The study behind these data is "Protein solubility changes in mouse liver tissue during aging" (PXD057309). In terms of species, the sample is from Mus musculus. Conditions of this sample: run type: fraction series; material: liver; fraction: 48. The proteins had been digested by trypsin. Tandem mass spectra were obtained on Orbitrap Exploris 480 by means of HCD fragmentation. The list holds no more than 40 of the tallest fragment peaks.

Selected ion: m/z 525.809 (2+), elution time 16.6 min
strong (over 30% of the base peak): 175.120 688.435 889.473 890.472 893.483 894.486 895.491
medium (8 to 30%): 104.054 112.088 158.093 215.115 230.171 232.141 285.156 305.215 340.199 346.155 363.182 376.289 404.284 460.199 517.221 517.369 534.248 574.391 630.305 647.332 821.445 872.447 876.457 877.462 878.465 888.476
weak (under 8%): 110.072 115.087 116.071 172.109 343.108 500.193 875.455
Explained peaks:
* 175.120 = y1 +R
* 232.141 = y2 +G
* 363.182 = y3 +M
* 534.248 = y5 +GN
* 647.332 = y6 +I
* 404.284 = b1 +[+304.2071]-V
* 517.369 = b2 +I
* 574.391 = b3 +G
* 688.435 = b4 +N
* 158.093 = y1-NH3
* 215.115 = y2-NH3
* 346.155 = y3-NH3
* 460.199 = y4-NH3
* 517.221 = y5-NH3
* 630.305 = y6-NH3
* 376.289 = a1
* 285.156 = int IGN
* 104.054 = imm(M)
* 112.088 = imm(R-NH3)
* 305.215 = intact tag
Candidate: [+304.2071]-VIGNMGR (99%)
Modified residues: a TMTpro tag on the N-terminus; Elemental formula: C38[13C]7H80N12[15N]2O12S; Backbone bonds with an ion: 6 of 6; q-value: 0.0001; From protein: Apolipoprotein B-100 (Apob, E9Q414); Location: 491-497; Measured neutral mass: 1049.603 Da